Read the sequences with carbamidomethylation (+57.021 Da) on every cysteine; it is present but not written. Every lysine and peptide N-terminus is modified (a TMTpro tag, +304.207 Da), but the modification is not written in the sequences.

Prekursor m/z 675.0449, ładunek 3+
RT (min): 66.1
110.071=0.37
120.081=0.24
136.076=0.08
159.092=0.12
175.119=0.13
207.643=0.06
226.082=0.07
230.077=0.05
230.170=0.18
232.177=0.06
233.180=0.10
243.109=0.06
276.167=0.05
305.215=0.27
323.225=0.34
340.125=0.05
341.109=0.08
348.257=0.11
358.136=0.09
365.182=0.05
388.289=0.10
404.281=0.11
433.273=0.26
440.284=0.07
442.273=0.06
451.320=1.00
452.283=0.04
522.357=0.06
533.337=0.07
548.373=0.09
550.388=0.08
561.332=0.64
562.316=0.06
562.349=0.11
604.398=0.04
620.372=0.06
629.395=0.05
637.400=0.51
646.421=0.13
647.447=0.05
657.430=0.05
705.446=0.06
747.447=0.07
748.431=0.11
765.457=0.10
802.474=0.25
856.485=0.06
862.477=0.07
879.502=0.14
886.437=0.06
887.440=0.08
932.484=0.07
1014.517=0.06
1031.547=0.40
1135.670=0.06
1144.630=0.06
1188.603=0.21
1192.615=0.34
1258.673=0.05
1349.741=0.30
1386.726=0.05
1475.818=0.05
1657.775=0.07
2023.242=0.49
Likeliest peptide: QQIQNDLNQWK
Assignment confidence: very strong
Alternative assignments: none in contention
Modified residues: only the fixed ones | Calculated mass: 2022.1144 Da | Precursor mass error: -0.7 ppm | Intensity explained: 49% | Bonds covered: 8 of 10 | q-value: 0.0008 | Order not fixed by the main ion series: I3-Q4, N5-D6
Annotated peaks:
110.071=0.37 n/a
120.081=0.24 n/a
136.076=0.08 n/a
159.092=0.12 imm(W)
175.119=0.13 n/a
207.643=0.06 n/a
226.082=0.07 n/a
230.077=0.05 internal ND
230.170=0.18 n/a
232.177=0.06 n/a
233.180=0.10 n/a
243.109=0.06 internal QN
276.167=0.05 n/a
305.215=0.27 cleaved tag
323.225=0.34 n/a
340.125=0.05 n/a
341.109=0.08 n/a
348.257=0.11 n/a
358.136=0.09 internal QND
365.182=0.05 n/a
388.289=0.10 n/a
404.281=0.11 n/a
433.273=0.26 b1
440.284=0.07 n/a
442.273=0.06 n/a
451.320=1.00 y1
452.283=0.04 n/a
522.357=0.06 n/a
533.337=0.07 a2
548.373=0.09 n/a
550.388=0.08 n/a
561.332=0.64 b2
562.316=0.06 n/a
562.349=0.11 n/a
604.398=0.04 n/a
620.372=0.06 y2-NH3
629.395=0.05 n/a
637.400=0.51 y2
646.421=0.13 a3
647.447=0.05 n/a
657.430=0.05 n/a
705.446=0.06 n/a
747.447=0.07 y3-H2O
748.431=0.11 y3-NH3
765.457=0.10 y3
802.474=0.25 b4
856.485=0.06 n/a
862.477=0.07 y4-NH3
879.502=0.14 y4
886.437=0.06 n/a
887.440=0.08 n/a
932.484=0.07 n/a
1014.517=0.06 b6-NH3
1031.547=0.40 b6
1135.670=0.06 n/a
1144.630=0.06 b7
1188.603=0.21 n/a
1192.615=0.34 n/a
1258.673=0.05 b8
1349.741=0.30 n/a
1386.726=0.05 b9
1475.818=0.05 n/a
1657.775=0.07 n/a
2023.242=0.49 n/a

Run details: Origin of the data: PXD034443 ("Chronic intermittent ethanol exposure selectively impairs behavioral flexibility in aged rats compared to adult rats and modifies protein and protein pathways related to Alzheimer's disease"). Source species: Rattus norvegicus. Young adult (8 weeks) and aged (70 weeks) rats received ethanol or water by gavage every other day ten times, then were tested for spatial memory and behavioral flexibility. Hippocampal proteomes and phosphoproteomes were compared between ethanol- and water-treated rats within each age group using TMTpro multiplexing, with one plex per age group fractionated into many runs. Recorded for this sample: material: hippocampus; time: aged (70 weeks old at start); tmt mix: ethanol gavage and water gavage rats; fraction: 4. Digestion: trypsin. Measured on Q Exactive HF.